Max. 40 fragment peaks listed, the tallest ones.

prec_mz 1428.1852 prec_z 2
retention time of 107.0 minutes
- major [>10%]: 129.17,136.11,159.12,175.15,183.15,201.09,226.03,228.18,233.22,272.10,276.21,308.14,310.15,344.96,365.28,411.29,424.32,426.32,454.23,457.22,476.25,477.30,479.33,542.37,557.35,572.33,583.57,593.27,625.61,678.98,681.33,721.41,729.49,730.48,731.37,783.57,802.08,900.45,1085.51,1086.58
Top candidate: FC(+57.02)DSYNLPLVFVVDTPGAMPGVAEEK, 60%
Ions assigned: 276.21 = y2, 476.25 = y4, 729.49 = y7, 1085.51 = y11, 308.14 = b2, 900.45 = b7, 129.17 = y1-18, 557.35 = y5-18, 136.11 = imm Y, 730.48 = y7 isotope

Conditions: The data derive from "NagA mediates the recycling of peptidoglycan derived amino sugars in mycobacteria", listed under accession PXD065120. The specimen is from Mycolicibacterium smegmatis. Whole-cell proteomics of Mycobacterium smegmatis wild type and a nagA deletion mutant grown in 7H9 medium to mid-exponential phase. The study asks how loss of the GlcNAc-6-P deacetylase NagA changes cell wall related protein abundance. Conditions of this sample: material: whole cells; medium: Middlebrook 7H9; time: mid-exponential phase (OD600 0.8); genotype: wild type. Proteolytic enzyme: trypsin. MS instrument: Orbitrap Fusion. The fragment scans are low resolution (about ±0.5 m/z).